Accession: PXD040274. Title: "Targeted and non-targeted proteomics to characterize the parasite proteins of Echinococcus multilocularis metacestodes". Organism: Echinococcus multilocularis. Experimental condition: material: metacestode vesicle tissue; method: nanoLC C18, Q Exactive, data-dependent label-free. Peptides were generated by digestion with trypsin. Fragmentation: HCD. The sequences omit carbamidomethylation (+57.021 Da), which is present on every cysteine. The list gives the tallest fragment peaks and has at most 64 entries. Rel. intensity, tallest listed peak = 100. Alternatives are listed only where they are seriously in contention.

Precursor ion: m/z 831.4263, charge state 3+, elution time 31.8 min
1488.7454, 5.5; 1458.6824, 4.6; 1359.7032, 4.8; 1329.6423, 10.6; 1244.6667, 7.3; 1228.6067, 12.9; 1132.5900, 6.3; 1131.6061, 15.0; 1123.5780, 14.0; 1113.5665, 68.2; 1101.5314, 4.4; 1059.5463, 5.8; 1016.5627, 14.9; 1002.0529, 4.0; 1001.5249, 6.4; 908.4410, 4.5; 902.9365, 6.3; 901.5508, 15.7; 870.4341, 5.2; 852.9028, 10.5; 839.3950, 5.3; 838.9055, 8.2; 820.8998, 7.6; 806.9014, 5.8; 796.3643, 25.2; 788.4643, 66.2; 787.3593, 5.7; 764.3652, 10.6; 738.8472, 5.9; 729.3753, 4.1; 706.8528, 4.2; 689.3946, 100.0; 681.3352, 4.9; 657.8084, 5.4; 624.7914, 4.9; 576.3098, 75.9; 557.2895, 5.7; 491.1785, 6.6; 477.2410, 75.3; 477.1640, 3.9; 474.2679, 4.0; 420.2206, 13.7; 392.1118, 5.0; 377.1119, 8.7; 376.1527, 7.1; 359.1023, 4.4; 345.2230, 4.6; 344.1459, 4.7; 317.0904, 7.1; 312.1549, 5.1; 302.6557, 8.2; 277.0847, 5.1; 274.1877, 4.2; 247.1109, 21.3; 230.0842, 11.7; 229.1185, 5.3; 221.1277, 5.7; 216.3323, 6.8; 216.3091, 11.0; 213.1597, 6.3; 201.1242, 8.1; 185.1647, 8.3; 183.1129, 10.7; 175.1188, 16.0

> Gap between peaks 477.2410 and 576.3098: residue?
With a residue mass of 99.0684, valine (V) matches the gap of 99.0688.

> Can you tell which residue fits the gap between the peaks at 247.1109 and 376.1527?
The gap is 129.0418, which matches glutamate (E), residue mass 129.0426.

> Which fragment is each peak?
| m/z | ion |
|---|---|
| 175.1188 | y1 |
| 420.2206 | y4 |
| 477.2410 | y5 |
| 576.3098 | y6 |
| 689.3946 | y7 |
| 788.4643 | y8 |
| 901.5508 | y9 |
| 1016.5627 | y10 |
| 1131.6061 | y11 |
| 1244.6667 | y12 |
| 1359.7032 | y13 |
| 1488.7454 | y14 |
| 1123.5780 | y21^2 |
| 247.1109 | b2 |
| 376.1527 | b3 |
| 491.1785 | b4 |
| 624.7914 | b11^2 |
| 681.3352 | b12^2 |
| 738.8472 | b13^2 |
| 796.3643 | b14^2 |
| 852.9028 | b15^2 |
| 183.1129 | b2-64 |
| 312.1549 | b3-64 |
| 1458.6824 | b13-18 |
| 787.3593 | b14-18^2 |
| 185.1647 | internal IV-28 |
| 201.1242 | internal DI-28 |
| 213.1597 | internal IV |
| 229.1185 | internal DI |
| 277.0847 | internal M[Oxidation]E |
| 344.1459 | internal DID |
| 392.1118 | internal M[Oxidation]ED |

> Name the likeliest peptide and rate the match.
VM[Oxidation]EDSGLKKEDIDDIVLVGGSTR, 0.99

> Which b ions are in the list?
b2, b3, b4, b11, b12, b13, b14 and b15.

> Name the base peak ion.
m/z 689.3946 is assigned as y7, that is, the last 7 residues (LVGGSTR), charge 1+.

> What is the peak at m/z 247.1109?
Ion b2 is the peak at m/z 247.1109: the first 2 residues (VM), charge 1+.